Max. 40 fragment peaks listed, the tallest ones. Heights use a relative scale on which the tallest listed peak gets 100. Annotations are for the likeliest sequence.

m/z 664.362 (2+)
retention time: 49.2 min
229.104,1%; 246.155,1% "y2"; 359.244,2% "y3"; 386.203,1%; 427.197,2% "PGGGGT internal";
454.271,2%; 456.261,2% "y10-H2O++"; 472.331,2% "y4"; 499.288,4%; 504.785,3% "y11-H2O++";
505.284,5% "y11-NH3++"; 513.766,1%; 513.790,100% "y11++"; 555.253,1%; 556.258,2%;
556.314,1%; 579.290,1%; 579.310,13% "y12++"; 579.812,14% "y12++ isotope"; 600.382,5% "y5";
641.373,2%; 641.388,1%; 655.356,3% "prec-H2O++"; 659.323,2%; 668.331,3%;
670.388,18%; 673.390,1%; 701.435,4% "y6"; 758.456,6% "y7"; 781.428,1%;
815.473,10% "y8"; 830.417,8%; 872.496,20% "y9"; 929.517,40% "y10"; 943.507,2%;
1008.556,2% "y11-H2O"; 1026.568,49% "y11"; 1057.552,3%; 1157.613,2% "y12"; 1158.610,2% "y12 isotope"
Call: GIMPGGGGTQLLAR, confident
Modified residues: none | Molecular formula: C56H98N18O17S | Cleavages seen: 11 of 13 | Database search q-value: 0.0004 | Residues whose order the peaks leave open: G1-I2, A13-R14

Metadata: Taxonomy: Adineta vaga. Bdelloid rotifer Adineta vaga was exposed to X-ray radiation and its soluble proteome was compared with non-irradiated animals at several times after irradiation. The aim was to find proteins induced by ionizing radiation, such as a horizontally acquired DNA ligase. Sample details: material: whole animal soluble protein extract. Proteolysis was carried out with trypsin. Note that the instrument was timsTOF Pro.